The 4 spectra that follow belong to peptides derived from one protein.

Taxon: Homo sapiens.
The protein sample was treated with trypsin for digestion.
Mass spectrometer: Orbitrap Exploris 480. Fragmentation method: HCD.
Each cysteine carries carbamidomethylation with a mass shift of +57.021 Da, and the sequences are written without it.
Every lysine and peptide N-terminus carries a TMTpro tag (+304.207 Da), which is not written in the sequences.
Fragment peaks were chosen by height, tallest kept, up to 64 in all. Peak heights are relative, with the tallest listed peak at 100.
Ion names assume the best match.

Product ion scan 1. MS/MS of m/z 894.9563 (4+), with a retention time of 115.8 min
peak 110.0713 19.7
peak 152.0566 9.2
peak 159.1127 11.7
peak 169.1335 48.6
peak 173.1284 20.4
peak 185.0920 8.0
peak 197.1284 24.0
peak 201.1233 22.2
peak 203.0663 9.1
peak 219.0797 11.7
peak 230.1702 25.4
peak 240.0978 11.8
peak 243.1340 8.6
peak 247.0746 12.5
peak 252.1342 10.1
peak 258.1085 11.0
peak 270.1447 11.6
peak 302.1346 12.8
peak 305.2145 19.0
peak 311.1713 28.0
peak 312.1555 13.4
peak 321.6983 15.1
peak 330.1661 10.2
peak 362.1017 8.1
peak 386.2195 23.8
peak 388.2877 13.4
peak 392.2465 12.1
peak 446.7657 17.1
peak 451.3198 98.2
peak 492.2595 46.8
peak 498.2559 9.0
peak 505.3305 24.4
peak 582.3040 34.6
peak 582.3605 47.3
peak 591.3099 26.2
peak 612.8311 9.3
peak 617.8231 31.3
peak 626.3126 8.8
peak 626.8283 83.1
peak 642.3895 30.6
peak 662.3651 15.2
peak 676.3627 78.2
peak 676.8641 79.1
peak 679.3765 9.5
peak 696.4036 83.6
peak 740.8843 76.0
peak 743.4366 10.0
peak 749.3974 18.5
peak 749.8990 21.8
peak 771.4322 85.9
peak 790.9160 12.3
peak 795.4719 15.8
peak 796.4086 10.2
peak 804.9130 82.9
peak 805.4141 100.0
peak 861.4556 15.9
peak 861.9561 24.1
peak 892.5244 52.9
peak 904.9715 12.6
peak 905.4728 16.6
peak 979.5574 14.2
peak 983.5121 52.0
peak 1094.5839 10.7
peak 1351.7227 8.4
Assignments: 805.4141 -> b12++ M+1, 451.3198 -> y1, 771.4322 -> b4, 696.4036 -> y3, 626.8283 -> b9++, 804.9130 -> b12++, 676.8641 -> b10++ M+1, 676.3627 -> b10++, 740.8843 -> b11++, 892.5244 -> y5, 983.5121 -> b6, 169.1335 -> internal-PV-CO, 582.3605 -> y2, 492.2595 -> b6++, 582.3040 -> b8-H2O++, 617.8231 -> b9-H2O++, 642.3895 -> b3, 311.1713 -> internal-PVN, 591.3099 -> b8++, 505.3305 -> b2, 861.9561 -> b13++ M+1, 197.1284 -> internal-PV, 386.2195 -> b4++, 201.1233 -> internal-IS, 173.1284 -> internal-IS-CO, 110.0713 -> immonium H, 305.2145 -> tag ion, 446.7657 -> y5++, 905.4728 -> b14++ M+1, 861.4556 -> b13++, 795.4719 -> y4, 321.6983 -> b3++, 979.5574 -> y6, 312.1555 -> internal-SLE-H2O, 302.1346 -> internal-SVD, 904.9715 -> b14++, 247.0746 -> internal-DM, 392.2465 -> b1, 240.0978 -> internal-EQ-H2O, 219.0797 -> internal-DM-CO, 270.1447 -> internal-PTA, 258.1085 -> internal-EQ, 1094.5839 -> y7, 330.1661 -> internal-SLE, 252.1342 -> internal-PTA-H2O, 743.4366 -> a4, 679.3765 -> y3-NH3, 203.0663 -> internal-DS, 498.2559 -> internal-PTAVE, 626.3126 -> internal-PTAVEQ, 243.1340 -> internal-LE, 1351.7227 -> b10, 362.1017 -> internal-DMD, 185.0920 -> internal-SP
Candidate peptides:
#1 SIHEPDPTAVEQISLESVDMDSPVNMK (almost certain)

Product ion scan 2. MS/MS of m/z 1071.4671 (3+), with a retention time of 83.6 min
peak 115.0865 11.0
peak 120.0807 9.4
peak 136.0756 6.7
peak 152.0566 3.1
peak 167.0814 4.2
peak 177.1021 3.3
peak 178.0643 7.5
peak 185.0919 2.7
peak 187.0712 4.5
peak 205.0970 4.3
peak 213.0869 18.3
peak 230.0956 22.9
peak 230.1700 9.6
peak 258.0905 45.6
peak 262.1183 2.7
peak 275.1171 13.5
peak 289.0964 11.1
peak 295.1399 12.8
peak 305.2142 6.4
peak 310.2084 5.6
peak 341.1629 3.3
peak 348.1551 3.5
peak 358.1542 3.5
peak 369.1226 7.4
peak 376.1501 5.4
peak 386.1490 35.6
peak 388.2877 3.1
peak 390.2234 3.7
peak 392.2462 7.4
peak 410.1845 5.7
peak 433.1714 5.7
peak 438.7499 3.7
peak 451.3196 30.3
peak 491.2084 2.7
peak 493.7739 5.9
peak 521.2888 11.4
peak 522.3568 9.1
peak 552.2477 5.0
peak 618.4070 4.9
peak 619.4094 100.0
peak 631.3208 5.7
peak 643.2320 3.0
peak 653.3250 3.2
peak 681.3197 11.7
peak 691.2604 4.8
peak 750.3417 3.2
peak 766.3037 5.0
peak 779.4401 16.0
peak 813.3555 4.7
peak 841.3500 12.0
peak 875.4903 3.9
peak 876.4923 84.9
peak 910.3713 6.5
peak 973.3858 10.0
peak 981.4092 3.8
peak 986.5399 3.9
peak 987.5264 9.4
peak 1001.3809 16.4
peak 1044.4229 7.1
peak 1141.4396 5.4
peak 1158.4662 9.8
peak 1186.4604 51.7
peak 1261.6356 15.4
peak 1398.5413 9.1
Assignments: 619.4094 -> y3, 876.4923 -> y5, 1186.4604 -> b7, 258.0905 -> internal-PC, 386.1490 -> internal-PCQ, 451.3196 -> y1, 230.0956 -> internal-PC-CO, 213.0869 -> internal-PD, 1001.3809 -> b5, 779.4401 -> y4, 1261.6356 -> y8, 841.3500 -> b4, 681.3197 -> b3, 521.2888 -> b2, 289.0964 -> internal-CQ, 973.3858 -> a5, 1158.4662 -> a7, 987.5264 -> y6-NH3, 120.0807 -> immonium F, 1398.5413 -> b9, 522.3568 -> y2, 392.2462 -> b1, 136.0756 -> immonium Y, 305.2142 -> tag ion, 433.1714 -> internal-PDYG, 631.3208 -> y8++, 310.2084 -> y3++, 376.1501 -> internal-PDY, 813.3555 -> a4, 187.0712 -> internal-GE, 205.0970 -> internal-GF, 438.7499 -> y5++, 390.2234 -> y4++, 177.1021 -> internal-GF-CO, 653.3250 -> a3, 643.2320 -> internal-PCQPC, 185.0919 -> internal-PD-CO, 262.1183 -> internal-GFG
Candidate peptides:
#1 SECCCANPDYGFGEPCQPCPAK (almost certain)

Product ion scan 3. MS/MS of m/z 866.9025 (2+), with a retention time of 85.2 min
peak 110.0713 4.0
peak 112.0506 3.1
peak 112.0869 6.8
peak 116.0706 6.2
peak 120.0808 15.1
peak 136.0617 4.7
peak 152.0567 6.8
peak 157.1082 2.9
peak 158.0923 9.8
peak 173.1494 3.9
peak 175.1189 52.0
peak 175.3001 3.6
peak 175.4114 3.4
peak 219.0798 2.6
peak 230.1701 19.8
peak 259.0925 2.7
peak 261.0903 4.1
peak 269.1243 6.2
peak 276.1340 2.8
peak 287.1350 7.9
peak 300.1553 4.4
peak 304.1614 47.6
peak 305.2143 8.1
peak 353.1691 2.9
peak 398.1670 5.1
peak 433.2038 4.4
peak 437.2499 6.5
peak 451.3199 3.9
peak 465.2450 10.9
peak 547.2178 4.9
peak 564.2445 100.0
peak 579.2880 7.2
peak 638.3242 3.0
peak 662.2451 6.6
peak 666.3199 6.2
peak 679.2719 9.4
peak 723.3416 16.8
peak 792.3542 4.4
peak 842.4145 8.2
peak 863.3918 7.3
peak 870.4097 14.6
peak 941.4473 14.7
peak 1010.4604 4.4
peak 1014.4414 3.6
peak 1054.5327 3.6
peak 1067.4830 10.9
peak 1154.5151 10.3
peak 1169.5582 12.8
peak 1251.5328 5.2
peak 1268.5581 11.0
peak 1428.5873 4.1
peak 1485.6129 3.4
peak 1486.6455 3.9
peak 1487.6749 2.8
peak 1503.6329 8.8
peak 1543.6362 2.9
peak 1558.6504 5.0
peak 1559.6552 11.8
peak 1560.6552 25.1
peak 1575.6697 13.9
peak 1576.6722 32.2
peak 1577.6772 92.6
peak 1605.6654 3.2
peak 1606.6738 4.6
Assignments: 564.2445 -> y4, 175.1189 -> y1, 304.1614 -> y2, 723.3416 -> b4, 120.0808 -> immonium F, 941.4473 -> b6, 870.4097 -> b5, 1169.5582 -> b8, 1268.5581 -> y11, 1067.4830 -> y9, 465.2450 -> b1, 1154.5151 -> y10, 158.0923 -> y1-NH3, 679.2719 -> y5, 842.4145 -> a5, 305.2143 -> tag ion, 287.1350 -> y2-NH3, 863.3918 -> y7, 579.2880 -> b2, 112.0869 -> immonium R-NH3, 662.2451 -> y5-NH3, 437.2499 -> a1, 666.3199 -> b3, 1251.5328 -> y11-NH3, 547.2178 -> y4-NH3, 300.1553 -> internal-ALD, 792.3542 -> y6, 1010.4604 -> y8, 433.2038 -> y3, 261.0903 -> internal-ME, 1054.5327 -> b7, 638.3242 -> a3, 157.1082 -> y1-H2O, 276.1340 -> internal-GFA, 259.0925 -> internal-EE
Candidate peptides:
#1 CNSGFALDMEER (almost certain)

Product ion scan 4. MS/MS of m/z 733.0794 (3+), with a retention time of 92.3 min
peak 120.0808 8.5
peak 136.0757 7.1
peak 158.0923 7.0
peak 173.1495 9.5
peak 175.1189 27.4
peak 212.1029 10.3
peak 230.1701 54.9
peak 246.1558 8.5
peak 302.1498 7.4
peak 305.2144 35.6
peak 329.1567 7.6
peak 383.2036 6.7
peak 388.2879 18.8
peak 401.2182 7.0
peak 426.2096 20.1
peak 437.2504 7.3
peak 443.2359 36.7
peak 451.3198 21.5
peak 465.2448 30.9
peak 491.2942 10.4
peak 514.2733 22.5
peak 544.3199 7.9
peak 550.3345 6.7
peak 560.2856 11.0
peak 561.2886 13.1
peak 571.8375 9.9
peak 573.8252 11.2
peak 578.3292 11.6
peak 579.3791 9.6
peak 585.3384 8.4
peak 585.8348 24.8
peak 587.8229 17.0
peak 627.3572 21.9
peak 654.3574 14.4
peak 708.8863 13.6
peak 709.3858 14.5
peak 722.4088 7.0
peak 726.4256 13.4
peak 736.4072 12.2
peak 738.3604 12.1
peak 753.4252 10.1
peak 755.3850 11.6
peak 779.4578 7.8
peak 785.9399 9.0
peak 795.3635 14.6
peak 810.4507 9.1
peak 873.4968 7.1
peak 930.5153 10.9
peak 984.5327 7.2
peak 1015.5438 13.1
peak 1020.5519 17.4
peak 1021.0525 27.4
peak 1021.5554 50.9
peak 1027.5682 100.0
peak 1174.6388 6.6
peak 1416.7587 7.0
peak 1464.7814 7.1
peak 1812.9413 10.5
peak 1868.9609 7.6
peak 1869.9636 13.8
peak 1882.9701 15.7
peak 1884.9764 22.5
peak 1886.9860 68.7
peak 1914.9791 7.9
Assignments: 1027.5682 -> y10, 443.2359 -> y4, 305.2144 -> tag ion, 465.2448 -> b1, 175.1189 -> y1, 585.8348 -> b4++, 514.2733 -> y5, 627.3572 -> y6, 426.2096 -> y4-NH3, 654.3574 -> b6-NH3++, 726.4256 -> y7, 736.4072 -> b7++, 738.3604 -> b3, 578.3292 -> b2, 930.5153 -> y9, 212.1029 -> internal-PN, 810.4507 -> y12++, 785.9399 -> b8++, 120.0808 -> immonium F, 585.3384 -> internal-PGFVLA, 329.1567 -> y3-NH3, 302.1498 -> internal-PGF, 437.2504 -> y8++, 873.4968 -> y8, 158.0923 -> y1-NH3, 401.2182 -> internal-PGFV, 550.3345 -> a2
Candidate peptides:
#1 CICKPGFVLAPNGR (almost certain)

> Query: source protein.
Fibrillin-2 (FBN2, P35556).